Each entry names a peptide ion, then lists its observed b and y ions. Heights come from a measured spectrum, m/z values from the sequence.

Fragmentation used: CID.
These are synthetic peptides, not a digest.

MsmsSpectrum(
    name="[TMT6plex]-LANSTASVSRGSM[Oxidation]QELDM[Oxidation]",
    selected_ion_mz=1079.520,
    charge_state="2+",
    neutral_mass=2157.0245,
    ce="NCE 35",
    peak_mz=[787.451,874.483,882.941,939.483,942.354,973.552,996.997,1216.685],
    h=[0.07,0.03,0.13,0.07,0.03,0.13,1.00,0.03],
    ann=["b6","b7","b15(2+)","b16(2+)","y8","b8","b17(2+)","b10"]
)

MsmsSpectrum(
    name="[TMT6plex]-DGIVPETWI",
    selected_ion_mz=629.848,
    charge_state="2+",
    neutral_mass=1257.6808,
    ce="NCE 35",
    peak_mz=[318.181,345.197,419.229,515.303,614.371,645.324,744.393,840.466,941.514],
    h=[0.08,0.01,0.02,0.11,1.00,0.81,0.04,0.07,0.22],
    ann=["y2","b1","y3","b3","b4","y5","y6","b6","b7"]
)

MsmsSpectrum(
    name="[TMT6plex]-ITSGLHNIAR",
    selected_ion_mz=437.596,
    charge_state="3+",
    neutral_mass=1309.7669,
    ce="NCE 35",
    peak_mz=[175.119,237.145,246.156,305.675,343.254,359.240,362.217,390.727,419.753,444.302,473.283,476.774,484.767,531.334,533.316,568.835,588.355,610.342,701.440],
    h=[0.41,0.02,0.09,0.73,0.09,0.27,0.09,0.09,0.66,0.05,1.00,0.34,0.11,0.32,0.20,0.34,0.43,0.25,0.82],
    ann=["y1","y4(2+)","y2","y5(2+)","b1","y3","y6(2+)","y7(2+)","b6(2+)","b2","y4","b7(2+)","y9(2+)","b3","b8(2+)","b9(2+)","b4","y5","b5"]
)

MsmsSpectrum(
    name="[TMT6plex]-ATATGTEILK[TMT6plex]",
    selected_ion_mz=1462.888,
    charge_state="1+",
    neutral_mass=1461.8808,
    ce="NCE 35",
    peak_mz=[473.292,489.360,574.340,602.444,631.361,731.486,732.409,832.534,861.452,889.556,974.536,990.603,1061.640,1087.620,1162.688],
    h=[0.07,0.12,0.09,0.22,0.09,0.08,0.17,0.08,0.94,0.26,0.99,0.27,0.20,1.00,0.42],
    ann=["b3","y2","b4","y3","b5","y4","b6","y5","b7","y6","b8","y7","y8","b9","y9"]
)

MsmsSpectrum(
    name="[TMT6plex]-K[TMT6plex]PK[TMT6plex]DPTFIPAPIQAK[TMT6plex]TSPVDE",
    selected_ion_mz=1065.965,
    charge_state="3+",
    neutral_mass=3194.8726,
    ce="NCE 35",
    peak_mz=[459.209,521.373,578.886,587.428,677.937,707.393,742.912,751.471,791.438,808.013,847.980,856.539,892.058,997.126,1004.546,1020.564,1075.583,1096.674,1156.766,1203.642,1305.233,1316.726,1369.343,1413.779,1484.816,1501.935,1581.869,1615.019,1694.953],
    h=[0.02,0.01,1.00,0.07,0.04,0.02,0.01,0.28,0.04,0.32,0.01,0.03,0.09,0.01,0.02,0.01,0.02,0.01,0.07,0.02,0.06,0.01,0.03,0.09,0.02,0.01,0.24,0.07,0.02],
    ann=["y4","b3(2+)","b4(2+)","b1","b6(2+)","y11(2+)","y12(2+)","b7(2+)","y13(2+)","b8(2+)","y14(2+)","b9(2+)","b10(2+)","b12(2+)","y7","y17(2+)","y8","b14(2+)","b4","y9","y20(2+)","y10","b17(2+)","y11","y12","b7","y13","b8","y14"]
)

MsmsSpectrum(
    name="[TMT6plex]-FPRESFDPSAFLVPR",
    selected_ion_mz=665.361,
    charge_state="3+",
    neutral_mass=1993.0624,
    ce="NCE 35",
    peak_mz=[272.172,315.700,377.239,423.737,484.324,497.271,554.785,631.393,682.346,702.430,755.880,789.462,809.423,812.422,861.956,886.515],
    h=[0.01,0.01,0.02,0.01,0.02,0.01,1.00,0.02,0.02,0.01,0.05,0.01,0.02,0.06,0.04,0.65],
    ann=["y2","b3(2+)","b1","b5(2+)","y4","b6(2+)","b7(2+)","y5","b10(2+)","y6","b11(2+)","y7","y14(2+)","b12(2+)","b13(2+)","y8"]
)

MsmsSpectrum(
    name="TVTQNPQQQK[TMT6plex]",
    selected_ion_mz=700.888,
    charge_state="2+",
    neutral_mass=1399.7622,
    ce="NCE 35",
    peak_mz=[302.171,376.276,429.256,430.230,486.277,504.334,544.273,550.307,600.830,632.393,641.325,650.365,760.451,769.384,857.504,897.442,971.547,1025.501,1099.606,1200.653],
    h=[0.02,0.27,0.12,0.05,0.16,0.29,0.26,0.13,1.00,0.12,0.02,0.02,0.04,0.03,0.94,0.08,0.32,0.08,0.02,0.02],
    ann=["b3","y1","y5(2+)","b4","y6(2+)","y2","b5","y7(2+)","y8(2+)","y3","b6","y9(2+)","y4","b7","y5","b8","y6","b9","y7","y8"]
)

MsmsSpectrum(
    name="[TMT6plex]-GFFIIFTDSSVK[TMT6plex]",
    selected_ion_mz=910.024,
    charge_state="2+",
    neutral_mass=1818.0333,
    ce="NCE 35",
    peak_mz=[287.192,376.276,433.245,434.260,475.344,562.376,563.321,581.328,619.863,649.408,693.398,694.413,764.435,766.932,807.497,865.483,954.565,1012.551,1055.613,1125.635,1170.640,1238.719,1257.672,1344.704,1385.788,1443.772,1532.856],
    h=[0.06,0.29,0.02,0.23,0.12,0.08,0.02,0.63,0.02,1.00,0.05,0.86,0.20,0.01,0.68,0.37,0.28,0.84,0.11,0.63,0.68,0.23,0.07,0.06,0.16,0.05,0.04],
    ann=["b1","y1","y6(2+)","b2","y2","y3","y8(2+)","b3","y9(2+)","y4","y10(2+)","b4","y5","y11(2+)","b5","y6","b6","y7","b7","y8","b8","y9","b9","b10","y10","b11","y11"]
)